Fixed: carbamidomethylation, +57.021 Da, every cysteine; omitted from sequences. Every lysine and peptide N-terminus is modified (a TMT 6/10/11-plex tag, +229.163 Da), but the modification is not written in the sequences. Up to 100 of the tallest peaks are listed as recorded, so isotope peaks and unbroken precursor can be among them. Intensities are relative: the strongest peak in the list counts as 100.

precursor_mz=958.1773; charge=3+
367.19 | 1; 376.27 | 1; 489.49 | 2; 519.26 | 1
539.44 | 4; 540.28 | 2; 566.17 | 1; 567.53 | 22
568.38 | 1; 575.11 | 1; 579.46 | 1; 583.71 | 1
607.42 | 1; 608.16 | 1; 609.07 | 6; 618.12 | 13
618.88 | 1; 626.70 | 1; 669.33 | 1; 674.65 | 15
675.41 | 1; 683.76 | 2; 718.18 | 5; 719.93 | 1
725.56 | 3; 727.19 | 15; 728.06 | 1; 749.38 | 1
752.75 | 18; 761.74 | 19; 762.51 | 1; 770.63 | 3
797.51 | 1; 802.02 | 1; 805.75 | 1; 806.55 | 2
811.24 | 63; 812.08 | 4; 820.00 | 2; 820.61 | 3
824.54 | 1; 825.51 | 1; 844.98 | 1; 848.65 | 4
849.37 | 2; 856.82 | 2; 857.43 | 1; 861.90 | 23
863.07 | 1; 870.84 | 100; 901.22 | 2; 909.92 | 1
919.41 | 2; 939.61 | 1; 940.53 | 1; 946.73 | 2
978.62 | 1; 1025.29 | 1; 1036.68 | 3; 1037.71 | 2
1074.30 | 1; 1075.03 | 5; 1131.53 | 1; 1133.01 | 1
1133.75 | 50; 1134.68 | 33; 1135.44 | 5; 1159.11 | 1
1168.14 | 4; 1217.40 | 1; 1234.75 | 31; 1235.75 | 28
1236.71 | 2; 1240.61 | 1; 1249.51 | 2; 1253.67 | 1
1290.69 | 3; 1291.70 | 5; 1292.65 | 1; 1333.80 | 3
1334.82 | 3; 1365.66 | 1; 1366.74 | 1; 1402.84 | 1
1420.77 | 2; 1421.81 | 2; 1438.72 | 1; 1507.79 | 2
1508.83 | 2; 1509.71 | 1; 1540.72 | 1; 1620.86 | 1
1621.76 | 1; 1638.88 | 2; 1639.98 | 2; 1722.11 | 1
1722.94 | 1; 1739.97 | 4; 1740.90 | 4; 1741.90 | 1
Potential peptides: {"HPDAVVETSSLSSVTPPDVWYK": "99%"}
Molecular formula: C125[13C]8H204N28[15N]2O40
Calculated monoisotopic mass: 2871.5060 Da
Precursor error: +1.4 ppm
Explained intensity: 79%
From protein: Protein strawberry notch homolog 1 (SBNO1, A3KN83)
Organism: Homo sapiens
Measured neutral mass: 2871.510 Da
Residues the ladder does not order: H1-V6, E7-S10, L11-S12, P17-V19
Assigned peaks:
m/z 539.44: y2
m/z 725.56: y3
m/z 1036.68: y6
m/z 1133.75: y7
m/z 567.53: y7^2
m/z 1234.75: y8
m/z 618.12: y8^2
m/z 1333.80: y9
m/z 1420.77: y10
m/z 811.24: y12^2
m/z 848.65: b6
m/z 727.19: b12^2
m/z 770.63: b13^2
m/z 820.00: b14^2
m/z 1739.97: b15
m/z 870.84: b15^2
m/z 919.41: b16^2
m/z 1249.51: b21^2
m/z 674.65: b11-H2O^2
m/z 718.18: b12-H2O^2
m/z 761.74: b13-H2O^2
m/z 861.90: b15-H2O^2 or b15-NH3^2
m/z 540.28: y2 iso1
m/z 1037.71: y6 iso1
m/z 1134.68: y7 iso1
m/z 1235.75: y8 iso1
m/z 1421.81: y10 iso1
m/z 1740.90: b15 iso1

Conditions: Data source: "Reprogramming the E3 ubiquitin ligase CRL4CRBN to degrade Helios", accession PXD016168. Sample species: Homo sapiens. Experimental condition: run type: fraction series; strain: Jurkat; material: cells; health: T-cell acute lymphoblastic leukemia cell line; time: 4 hours; tmt channels: vehicle (DMSO) x3, ALV1 1 µM, ALV2 1 µM; fraction: 12. Protein digestion was performed with trypsin. Recorded with CID fragmentation (instrument: Orbitrap Fusion Lumos). Expect fragment mass errors of up to 0.5 m/z.